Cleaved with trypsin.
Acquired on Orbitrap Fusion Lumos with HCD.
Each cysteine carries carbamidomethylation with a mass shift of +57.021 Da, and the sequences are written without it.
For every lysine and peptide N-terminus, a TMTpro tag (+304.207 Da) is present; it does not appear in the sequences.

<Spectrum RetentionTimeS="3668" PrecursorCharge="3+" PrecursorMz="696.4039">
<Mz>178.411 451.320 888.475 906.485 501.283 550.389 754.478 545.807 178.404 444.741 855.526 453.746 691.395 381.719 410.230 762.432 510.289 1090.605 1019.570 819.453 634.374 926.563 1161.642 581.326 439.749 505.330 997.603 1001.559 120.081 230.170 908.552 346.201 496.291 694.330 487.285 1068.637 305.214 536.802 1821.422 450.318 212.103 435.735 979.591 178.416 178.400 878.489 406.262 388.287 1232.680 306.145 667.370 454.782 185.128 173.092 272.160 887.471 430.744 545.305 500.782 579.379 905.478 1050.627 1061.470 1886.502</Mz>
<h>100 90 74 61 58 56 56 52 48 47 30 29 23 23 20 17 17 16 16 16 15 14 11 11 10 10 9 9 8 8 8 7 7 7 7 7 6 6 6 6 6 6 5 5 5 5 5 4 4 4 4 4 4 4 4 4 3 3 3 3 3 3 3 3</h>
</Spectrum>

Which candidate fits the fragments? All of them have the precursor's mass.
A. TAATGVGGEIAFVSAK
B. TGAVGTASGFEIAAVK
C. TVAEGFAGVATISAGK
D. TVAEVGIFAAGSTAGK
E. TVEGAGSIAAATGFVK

Best fit: E
Counting the matched b and y ions gives 7 for A, 3 for B, 6 for C, 4 for D and 18 for E.

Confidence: 99%
Interpreted peaks: 451.320 = y(1) | 888.475 = b(7)-H2O | 906.485 = b(7) | 550.389 = y(2) | 754.478 = y(4) | 855.526 = y(5) | 691.395 = b(4) | 762.432 = b(5) | 1090.605 = b(9) | 1019.570 = b(8) | 819.453 = b(6) | 634.374 = b(3) | 926.563 = y(6) | 1161.642 = b(10) | 505.330 = b(2) | 997.603 = y(7) | 1001.559 = b(8)-H2O | 120.081 = immonium F | 908.552 = y(6)-H2O | 1068.637 = y(8) | 305.214 = whole tag | 979.591 = y(7)-H2O | 878.489 = a(7) | 406.262 = b(1) | 1232.680 = b(11) | 306.145 = internal-TGF | 454.782 = y(6)-H2O^2 | 185.128 = internal-IA | 173.092 = internal-AT | 272.160 = internal-SIA | 1050.627 = y(8)-H2O